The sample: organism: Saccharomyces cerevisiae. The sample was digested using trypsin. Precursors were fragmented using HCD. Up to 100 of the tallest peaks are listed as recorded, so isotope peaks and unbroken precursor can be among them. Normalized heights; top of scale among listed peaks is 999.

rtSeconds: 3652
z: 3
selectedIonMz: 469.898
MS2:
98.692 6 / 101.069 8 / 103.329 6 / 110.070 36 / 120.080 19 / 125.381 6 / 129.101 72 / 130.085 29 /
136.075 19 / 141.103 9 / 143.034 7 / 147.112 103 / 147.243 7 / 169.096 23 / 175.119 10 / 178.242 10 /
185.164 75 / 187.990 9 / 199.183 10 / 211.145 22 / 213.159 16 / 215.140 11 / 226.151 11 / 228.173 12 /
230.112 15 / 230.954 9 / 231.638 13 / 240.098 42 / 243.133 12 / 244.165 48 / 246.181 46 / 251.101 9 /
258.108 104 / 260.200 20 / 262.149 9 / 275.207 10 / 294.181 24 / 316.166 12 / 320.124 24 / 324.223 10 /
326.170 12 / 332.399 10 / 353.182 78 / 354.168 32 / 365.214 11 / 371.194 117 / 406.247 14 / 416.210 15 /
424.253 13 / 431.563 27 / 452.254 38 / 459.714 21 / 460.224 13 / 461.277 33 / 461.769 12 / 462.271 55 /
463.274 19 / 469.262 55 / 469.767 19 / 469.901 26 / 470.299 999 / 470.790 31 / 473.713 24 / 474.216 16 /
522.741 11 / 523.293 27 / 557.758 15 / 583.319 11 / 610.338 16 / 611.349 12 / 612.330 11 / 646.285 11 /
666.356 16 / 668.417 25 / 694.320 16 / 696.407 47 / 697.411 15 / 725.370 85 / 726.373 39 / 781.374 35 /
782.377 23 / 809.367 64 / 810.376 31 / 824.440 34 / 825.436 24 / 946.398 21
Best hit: DYRPGGYHPAFK
How sure: near certain
PTMs: none | Formula: C66H90N18O17 | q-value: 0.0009 | Stretches of unproven order: D1-G6
Marked peaks:
- 110.070: immonium H
- 120.080: immonium F
- 129.101: y(1)-H2O+
- 130.085: y(1)-NH3+
- 136.075: immonium Y
- 147.112: y(1)+
- 231.638: y(4)++
- 251.101: a(2)+
- 294.181: y(2)+
- 316.166: int(PAF)
- 365.214: y(3)+
- 462.271: y(4)+
- 463.274: y(4)+ isotope
- 473.713: b(8)++
- 474.216: b(8)++ isotope
- 557.758: b(10)++
- 646.285: b(6)+
- 809.367: b(7)+
- 810.376: b(7)+ isotope
- 946.398: b(8)+